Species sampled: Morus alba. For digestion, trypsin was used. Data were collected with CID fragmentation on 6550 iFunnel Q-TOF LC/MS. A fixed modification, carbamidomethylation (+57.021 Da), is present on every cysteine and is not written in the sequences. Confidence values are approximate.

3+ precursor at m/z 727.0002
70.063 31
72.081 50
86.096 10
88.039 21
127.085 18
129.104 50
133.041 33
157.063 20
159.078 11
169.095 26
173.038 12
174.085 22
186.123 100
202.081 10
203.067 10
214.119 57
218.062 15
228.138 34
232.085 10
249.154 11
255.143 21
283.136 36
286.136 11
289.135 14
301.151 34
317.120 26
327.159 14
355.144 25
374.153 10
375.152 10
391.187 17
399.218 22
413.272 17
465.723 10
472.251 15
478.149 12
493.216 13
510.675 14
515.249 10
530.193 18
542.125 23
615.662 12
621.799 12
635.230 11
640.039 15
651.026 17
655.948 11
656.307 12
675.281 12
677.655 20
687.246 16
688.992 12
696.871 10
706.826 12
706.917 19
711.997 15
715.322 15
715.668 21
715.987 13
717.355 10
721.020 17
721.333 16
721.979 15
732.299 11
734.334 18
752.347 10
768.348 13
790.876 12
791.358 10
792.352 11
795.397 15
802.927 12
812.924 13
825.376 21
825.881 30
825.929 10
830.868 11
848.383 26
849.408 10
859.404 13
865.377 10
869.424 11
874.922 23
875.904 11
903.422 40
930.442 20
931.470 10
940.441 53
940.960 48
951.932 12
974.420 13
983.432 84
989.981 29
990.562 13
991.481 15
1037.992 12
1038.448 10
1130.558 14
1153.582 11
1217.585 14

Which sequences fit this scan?
1. NVCGVDSMVSTVAALHM[Oxidation]EDK - firm

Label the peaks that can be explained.
m/z 72.081: Imm-V
m/z 86.096: Imm-L/I
m/z 88.039: Imm-D
m/z 129.104: y1-H2O
m/z 186.123: a2
m/z 214.119: b2
m/z 374.153: b3
m/z 391.187: y3
m/z 465.723: y8^2
m/z 515.249: y9^2
m/z 675.281: y5
m/z 688.992: y19^3
m/z 721.333: parent-NH3^3
m/z 732.299: b7
m/z 825.376: y15^2
m/z 825.881: y15^2 isotope
m/z 859.404: y7
m/z 874.922: y16^2
m/z 903.422: y17^2
m/z 930.442: y8
m/z 974.420: y18-H2O^2
m/z 983.432: y18^2
m/z 1130.558: y10
m/z 1217.585: y11